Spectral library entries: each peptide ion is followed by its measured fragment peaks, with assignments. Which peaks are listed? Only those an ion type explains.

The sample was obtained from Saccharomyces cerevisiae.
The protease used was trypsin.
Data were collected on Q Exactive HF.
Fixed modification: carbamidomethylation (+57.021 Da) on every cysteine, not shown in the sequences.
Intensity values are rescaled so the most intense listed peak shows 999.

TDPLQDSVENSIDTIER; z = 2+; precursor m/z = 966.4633
175.119 999 y(1)
339.203 259 PLQ internal
417.199 175 SIDT internal
454.230 545 DPLQ internal
518.293 980 y(4)
633.316 185 y(5)
833.435 280 y(7)
930.459 157 y(8)-NH3
947.478 610 y(8)
1058.510 138 y(9)-H2O
1059.517 165 y(9)-H2O isotope
1076.523 724 y(9)
1175.589 476 y(10)
1262.624 795 y(11)
1377.650 658 y(12)
1488.688 149 y(13)-NH3
1505.705 228 y(13)
P(correct): 0.99